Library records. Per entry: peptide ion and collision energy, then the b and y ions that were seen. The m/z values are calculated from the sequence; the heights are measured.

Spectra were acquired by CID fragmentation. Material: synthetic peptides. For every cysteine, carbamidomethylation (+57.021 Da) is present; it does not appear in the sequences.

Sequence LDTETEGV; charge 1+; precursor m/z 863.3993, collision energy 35
330.166/30 <b3>
405.198/130 <y4>
459.209/160 <b4>
534.241/40 <y5>
560.256/200 <b5>
635.288/180 <y6>
689.299/1000 <b6>
746.320/380 <b7>

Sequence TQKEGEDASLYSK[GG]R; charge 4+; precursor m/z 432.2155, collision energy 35
175.119/50 <y1>
230.114/140 <b2>
244.129/10 <b4++>
252.648/140 <y3++>
289.828/10 <y6+++>
334.180/530 <y4++>
337.161/50 <b6++>
351.849/10 <y8+++>
358.208/20 <b3>
390.722/120 <y5++>
394.675/80 <b7++>
394.863/40 <y9+++>
413.870/630 <y10+++>
417.257/270 <y2>
456.885/30 <y11+++>
469.756/110 <y7++>
473.709/310 <b9++>
487.251/20 <b4>
499.583/540 <y12+++>
504.289/1000 <y3>
517.914/60 <b13+++>
527.270/110 <y8++>
530.251/500 <b10++>
542.269/100 <y13+++>
544.273/30 <b5>
591.791/40 <y9++>
611.783/100 <b11++>
620.302/20 <y10++>
655.299/10 <b12++>
667.352/290 <y4>
673.315/30 <b6>
684.823/40 <y11++>
788.342/20 <b7>
946.411/40 <b9>
1059.495/10 <b10>

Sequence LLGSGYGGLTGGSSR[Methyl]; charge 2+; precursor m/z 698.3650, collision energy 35
227.175/50 <b2>
276.167/20 <y2>
284.197/20 <b3>
363.199/40 <y3>
371.229/30 <b4>
403.212/10 <y9++>
420.220/120 <y4>
428.250/30 <b5>
477.242/450 <y5>
484.743/30 <y10++>
513.254/40 <y11++>
556.770/90 <y12++>
578.289/620 <y6>
585.281/800 <y13++>
591.314/180 <b6>
641.823/160 <y14++>
648.335/50 <b7>
691.373/130 <y7>
705.357/10 <b8>
748.395/330 <y8>
805.416/1000 <y9>
818.441/120 <b9>
919.488/100 <b10>
968.480/260 <y10>
976.510/30 <b11>
1025.501/340 <y11>
1033.531/20 <b12>
1112.533/80 <y12>
1120.563/20 <b13>
1169.555/310 <y13>
1207.595/20 <b14>

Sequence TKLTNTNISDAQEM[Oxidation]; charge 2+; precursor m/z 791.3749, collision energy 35
230.150/10 <b2>
295.096/140 <y2>
343.234/20 <b3>
387.211/10 <b7++>
423.154/140 <y3>
444.282/110 <b4>
494.192/180 <y4>
544.783/20 <b10++>
558.325/60 <b5>
580.301/20 <b11++>
609.218/140 <y5>
644.331/200 <b12++>
659.372/150 <b6>
696.250/1000 <y6>
708.852/170 <b13++>
773.415/620 <b7>
809.335/140 <y7>
886.499/940 <b8>
923.378/170 <y8>
973.531/280 <b9>
1024.425/130 <y9>
1088.558/300 <b10>
1138.468/130 <y10>
1159.595/260 <b11>
1239.516/80 <y11>
1287.654/450 <b12>
1352.600/90 <y12>
1416.697/240 <b13>

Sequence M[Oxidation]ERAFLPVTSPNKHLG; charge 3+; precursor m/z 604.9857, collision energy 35
189.123/47 <y2>
326.182/93 <y3>
333.190/116 <y6++>
376.706/140 <y7++>
382.692/140 <b6++>
427.230/186 <y8++>
431.218/512 <b7++>
433.186/47 <b3>
454.277/70 <y4>
476.764/23 <y9++>
480.752/163 <b8++>
504.223/47 <b4>
525.291/488 <y10++>
531.276/186 <b9++>
568.320/209 <y5>
574.792/186 <b10++>
581.833/47 <y11++>
623.318/23 <b11++>
651.292/186 <b5>
655.367/47 <y12++>
665.373/395 <y6>
680.340/23 <b12++>
690.885/47 <y13++>
744.387/47 <b13++>
752.405/233 <y7>
764.376/1000 <b6>
768.936/47 <y14++>
812.917/674 <b14++>
833.457/47 <y15++>
853.453/442 <y8>
861.429/23 <b7>
869.459/23 <b15++>
952.521/70 <y9>
960.497/186 <b8>
1049.574/70 <y10>
1061.545/47 <b9>
1148.577/47 <b10>

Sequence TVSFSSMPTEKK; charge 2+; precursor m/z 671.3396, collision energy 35
201.123/40 <b2>
275.208/50 <y2>
288.155/40 <b3>
454.231/50 <y8++>
505.298/20 <y4>
522.256/30 <b5>
527.766/70 <y9++>
571.282/1000 <y10++>
602.351/280 <y5>
620.816/60 <y11++>
733.391/90 <y6>
740.328/20 <b7>
820.423/210 <y7>
907.455/330 <y8>
1054.524/130 <y9>
1067.471/20 <b10>
1141.556/490 <y10>
1195.566/20 <b11>

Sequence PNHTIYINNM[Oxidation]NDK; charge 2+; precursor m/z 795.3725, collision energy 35
262.140/29 <y2>
349.162/88 <b3>
376.183/44 <y3>
432.698/103 <y7++>
450.210/147 <b4>
523.218/29 <y4>
534.267/29 <b9++>
563.294/309 <b5>
570.771/29 <y9++>
607.785/15 <b10++>
621.295/44 <y10++>
637.261/132 <y5>
664.806/29 <b11++>
689.825/765 <y11++>
722.320/221 <b12++>
726.357/206 <b6>
746.846/221 <y12++>
751.304/750 <y6>
839.441/250 <b7>
864.388/309 <y7>
953.484/103 <b8>
1027.451/1000 <y8>
1067.527/29 <b9>
1140.535/382 <y9>
1214.562/29 <b10>
1241.583/294 <y10>
1378.642/74 <y11>
1443.632/44 <b12>

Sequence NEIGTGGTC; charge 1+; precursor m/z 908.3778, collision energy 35
280.096/30 <y2>
357.177/90 <b3>
394.139/50 <y4>
414.198/10 <b4>
495.187/250 <y5>
515.246/100 <b5>
552.208/1000 <y6>
572.267/130 <b6>
629.289/100 <b7>
665.292/970 <y7>
730.337/350 <b8>
794.335/40 <y8>